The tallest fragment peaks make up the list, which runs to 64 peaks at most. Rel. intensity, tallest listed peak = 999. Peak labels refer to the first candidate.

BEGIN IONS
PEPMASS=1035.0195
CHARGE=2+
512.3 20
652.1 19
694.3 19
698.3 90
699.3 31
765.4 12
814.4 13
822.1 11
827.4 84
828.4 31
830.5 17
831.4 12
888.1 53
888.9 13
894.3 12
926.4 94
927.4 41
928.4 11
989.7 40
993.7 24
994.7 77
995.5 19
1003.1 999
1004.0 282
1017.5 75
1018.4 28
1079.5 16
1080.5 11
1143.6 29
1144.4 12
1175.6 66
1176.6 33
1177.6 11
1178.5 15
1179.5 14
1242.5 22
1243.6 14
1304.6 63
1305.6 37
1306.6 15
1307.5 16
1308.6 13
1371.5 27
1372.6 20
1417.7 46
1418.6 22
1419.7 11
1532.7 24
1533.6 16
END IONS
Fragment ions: 512.3: y4, 698.3: y6 +GE, 827.4: y7 +E, 926.4: y8 +V, 1175.6: y10 +K[Label:13C(6)15N(2)]L, 1304.6: y11 +E, 1417.7: y12 +I, 1532.7: y13 +D, 888.1: y15^2 +NQ, 1143.6: b9, 1242.5: b10 +V, 1371.5: b11 +E, 699.3: y6 isotope, 828.4: y7 isotope, 927.4: y8 isotope, 1144.4: b9 isotope, 1176.6: y10 isotope, 1243.6: b10 isotope, 1305.6: y11 isotope, 1372.6: b11 isotope, 1418.6: y12 isotope, 1533.6: y13 isotope
ID: M[Oxidation]FNQDIEK[Label:13C(6)15N(2)]LVEGEEVVR[Label:13C(6)15N(4)]
Assignment confidence: 99%
Mods: oxidation on M1, a heavy SILAC label on K8 and a heavy SILAC label on R17
Calculated mass: 2068.0266 Da
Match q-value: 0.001
Protein: Interferon-induced GTP-binding protein Mx2 (MX2, P20592)
Observed mass: 2068.024 Da
Order not fixed by the main ion series: M1-F2, N3-Q4, K8-L9, G12-E13, E14-R17

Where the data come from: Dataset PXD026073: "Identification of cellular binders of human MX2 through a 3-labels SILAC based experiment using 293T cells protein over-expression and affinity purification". The sample was prepared from Homo sapiens. The sample: strain: 293T; material: cell lysate; extract: streptavidin affinity purification. The digestion used trypsin. Instrument | LTQ Orbitrap Velos. Fragment m/z values are accurate only to about 0.5.